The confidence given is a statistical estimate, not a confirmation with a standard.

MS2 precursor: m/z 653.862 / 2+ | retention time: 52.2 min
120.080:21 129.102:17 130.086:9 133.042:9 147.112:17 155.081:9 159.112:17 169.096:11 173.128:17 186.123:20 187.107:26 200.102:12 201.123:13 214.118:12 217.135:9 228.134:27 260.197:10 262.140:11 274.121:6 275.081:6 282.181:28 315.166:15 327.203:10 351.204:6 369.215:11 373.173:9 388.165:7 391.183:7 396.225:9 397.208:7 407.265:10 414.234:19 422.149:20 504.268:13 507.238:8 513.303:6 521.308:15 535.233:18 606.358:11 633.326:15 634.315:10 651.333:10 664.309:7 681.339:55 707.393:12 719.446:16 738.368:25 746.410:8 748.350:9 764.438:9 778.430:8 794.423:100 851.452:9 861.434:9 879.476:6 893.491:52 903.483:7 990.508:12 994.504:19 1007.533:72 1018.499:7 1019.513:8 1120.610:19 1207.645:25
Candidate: VSLNVLC[Carbamidomethyl]NFIK
Reliability: 99%
Next best: none in contention
Chemical formula: C59H99N15O16S
Share of listed intensity explained: 73%
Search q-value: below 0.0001
From protein: Exportin-T (LOS1, P33418)
Protein positions: 958-968
Precursor neutral mass: 1305.709 Da
Stretches of unproven order: none
What each peak is: 147.112 -> y1, 260.197 -> y2, 407.265 -> y3, 521.308 -> y4, 681.339 -> y5, 794.423 -> y6, 893.491 -> y7, 1007.533 -> y8, 504.268 -> y8^2, 1120.610 -> y9, 1207.645 -> y10, 187.107 -> b2, 414.234 -> b4, 513.303 -> b5, 129.102 -> y1-H2O, 130.086 -> y1-NH3, 664.309 -> y5-NH3, 990.508 -> y8-NH3, 169.096 -> b2-H2O, 282.181 -> b3-H2O, 396.225 -> b4-H2O, 397.208 -> b4-NH3, 159.112 -> a2, 173.128 -> internal-SL-CO, 186.123 -> internal-NV-CO, 201.123 -> internal-SL, 214.118 -> internal-NV, 228.134 -> internal-LN, 274.121 -> internal-LC[Carbamidomethyl], 275.081 -> internal-C[Carbamidomethyl]N, 315.166 -> internal-SLN, 327.203 -> internal-LNV, 388.165 -> internal-LC[Carbamidomethyl]N, 422.149 -> internal-C[Carbamidomethyl]NF, 535.233 -> internal-LC[Carbamidomethyl]NF, 120.080 -> immonium F, 133.042 -> immonium C(cam)
Another precursor seems to contribute: KLDEFIDSC[Carbamidomethyl]LSFLEDK (3+, m/z 653.65): 262.140 -> y2, 391.183 -> y3, 633.326 -> b5, 651.333 -> y5, 738.368 -> y6, 746.410 -> b6, 851.452 -> y7, 861.434 -> b7

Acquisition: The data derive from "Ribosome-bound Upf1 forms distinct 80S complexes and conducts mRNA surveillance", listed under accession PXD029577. The origin of the sample is Saccharomyces cerevisiae. Protease: trypsin.